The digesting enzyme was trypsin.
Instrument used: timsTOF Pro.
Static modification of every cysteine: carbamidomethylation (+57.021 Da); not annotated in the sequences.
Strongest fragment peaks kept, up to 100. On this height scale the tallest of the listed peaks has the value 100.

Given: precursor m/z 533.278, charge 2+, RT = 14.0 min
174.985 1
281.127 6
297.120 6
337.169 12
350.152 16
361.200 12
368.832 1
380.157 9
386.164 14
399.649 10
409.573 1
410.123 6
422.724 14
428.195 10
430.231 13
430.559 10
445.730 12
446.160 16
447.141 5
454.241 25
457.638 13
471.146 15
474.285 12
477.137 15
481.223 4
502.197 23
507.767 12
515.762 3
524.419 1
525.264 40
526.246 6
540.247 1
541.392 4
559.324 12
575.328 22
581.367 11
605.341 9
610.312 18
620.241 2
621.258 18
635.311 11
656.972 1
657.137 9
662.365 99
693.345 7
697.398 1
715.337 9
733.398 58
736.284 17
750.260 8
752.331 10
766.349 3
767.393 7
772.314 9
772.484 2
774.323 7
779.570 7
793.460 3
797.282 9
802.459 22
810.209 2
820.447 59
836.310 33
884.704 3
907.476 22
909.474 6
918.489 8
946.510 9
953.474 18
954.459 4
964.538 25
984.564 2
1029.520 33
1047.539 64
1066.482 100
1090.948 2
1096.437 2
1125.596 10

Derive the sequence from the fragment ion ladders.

Precursor m/z 533.278 at 2+ works out to 1064.541 Da neutral mass.

y ladder as read from the C-terminus, with water plus a proton (19.018) as the base:
y2 361.200: +342.182 = a gap that could be R + W
y3 474.285: +113.085 = L/I
y4 575.328: +101.043 = T
y5 662.365: +87.037 = S
y6 733.398: +71.033 = A
y7 820.447: +87.049 = S
y8 907.476: +87.029 = S
Step from the last y ion to MH+: 158.07 = a gap that could be A + S, or G + T

What the steps support is {158.07}SSASTL{342.182}; they leave the rest open. L is written for L/I.

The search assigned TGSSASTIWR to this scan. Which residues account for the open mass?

The gap of 158.07 is TG, calculated 158.069.
The gap of 342.182 is WR, calculated 342.180.
Whole peptide: calculated 1064.525 Da, measured 1064.541.

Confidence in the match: 0.90
Identified fragments: y5 662.37 | y7 820.45 | y6 733.40 | y8²⁺ 454.24 | y4 575.33 | y8 907.48 | b5-H2O 386.16 | y3 474.29 | y2 361.20 | y8-NH3²⁺ 445.73